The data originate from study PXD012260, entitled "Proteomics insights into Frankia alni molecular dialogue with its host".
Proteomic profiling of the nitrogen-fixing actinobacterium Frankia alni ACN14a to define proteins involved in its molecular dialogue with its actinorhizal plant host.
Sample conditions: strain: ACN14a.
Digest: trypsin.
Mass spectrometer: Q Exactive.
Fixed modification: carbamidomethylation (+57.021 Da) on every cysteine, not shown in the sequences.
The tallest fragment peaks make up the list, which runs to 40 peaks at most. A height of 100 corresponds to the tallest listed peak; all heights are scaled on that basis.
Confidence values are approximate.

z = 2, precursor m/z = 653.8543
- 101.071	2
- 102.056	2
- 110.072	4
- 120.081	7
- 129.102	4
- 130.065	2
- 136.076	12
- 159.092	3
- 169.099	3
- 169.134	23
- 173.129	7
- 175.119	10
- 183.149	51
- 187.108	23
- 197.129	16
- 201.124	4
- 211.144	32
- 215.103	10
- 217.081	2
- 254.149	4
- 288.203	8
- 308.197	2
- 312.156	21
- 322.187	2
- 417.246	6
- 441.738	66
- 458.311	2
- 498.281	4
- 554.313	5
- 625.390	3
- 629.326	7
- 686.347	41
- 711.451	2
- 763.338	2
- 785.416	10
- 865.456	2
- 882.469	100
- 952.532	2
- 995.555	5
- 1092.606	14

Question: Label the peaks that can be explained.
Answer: 102.06 -> immonium E, 169.13 -> int(VP-CO), 175.12 -> y1, 183.15 -> int(PL-CO), 187.11 -> a2, 197.13 -> int(VP), 211.14 -> int(PL), 215.10 -> b2, 254.15 -> int(PVG), 288.20 -> y2, 308.20 -> int(PLP), 312.16 -> b3, 417.25 -> y3, 441.74 -> y8++, 498.28 -> y9++, 629.33 -> y5, 686.35 -> y6, 785.42 -> y7, 882.47 -> y8, 995.56 -> y9, 1092.61 -> y10

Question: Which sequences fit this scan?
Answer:
- DVPLPVGPDELR (99%)

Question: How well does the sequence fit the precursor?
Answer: We calculate m/z 653.8537, so the error is +0.9 ppm.

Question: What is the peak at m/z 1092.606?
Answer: m/z 1092.606 = y10; the last 10 residues (PLPVGPDELR), charge 1+.

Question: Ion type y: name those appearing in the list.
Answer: y1, y2, y3, y5, y6, y7, y8, y9 and y10.